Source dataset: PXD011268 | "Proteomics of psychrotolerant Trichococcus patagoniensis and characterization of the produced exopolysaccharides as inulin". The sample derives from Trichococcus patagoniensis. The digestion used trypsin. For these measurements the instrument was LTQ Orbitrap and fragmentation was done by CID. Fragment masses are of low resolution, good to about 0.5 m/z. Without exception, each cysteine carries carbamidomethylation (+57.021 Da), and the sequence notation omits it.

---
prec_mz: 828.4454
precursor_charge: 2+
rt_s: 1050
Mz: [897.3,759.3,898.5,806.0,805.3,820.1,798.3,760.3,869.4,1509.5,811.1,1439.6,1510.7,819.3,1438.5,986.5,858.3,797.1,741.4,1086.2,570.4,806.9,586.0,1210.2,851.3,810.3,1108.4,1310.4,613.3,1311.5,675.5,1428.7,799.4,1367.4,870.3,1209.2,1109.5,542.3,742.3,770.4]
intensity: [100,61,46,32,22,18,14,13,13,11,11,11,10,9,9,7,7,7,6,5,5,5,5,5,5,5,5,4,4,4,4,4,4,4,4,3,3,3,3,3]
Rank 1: ARAAAES(fo)IVPNTTGAAK
Estimated confidence: 85%
Also possible: none
Mods: formylation on S7 | Molecular formula: C69H118N22O25 | Calculated mass: 1654.8638 Da | Cleavages seen: 9 of 16 | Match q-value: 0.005 | From protein: Glyceraldehyde-3-phosphate dehydrogenase (C8U37_105161, A0A2T5IN64) | Protein's organism: Trichococcus patagoniensis | Precursor neutral mass: 1654.876 Da
Explained peaks:
y8 759.3
y9 858.3
y15 1428.7
b6 570.4
b8 798.3
b9 897.3
b11 1108.4
b13 1310.4
b14 1367.4
b15 1438.5
b16 1509.5
y8-H2O 741.4
a6 542.3
a9 869.4
p-H2O 2+ 819.3
y8 M+1 760.3
b8 M+1 799.4
b9 M+1 898.5
b11 M+1 1109.5
b13 M+1 1311.5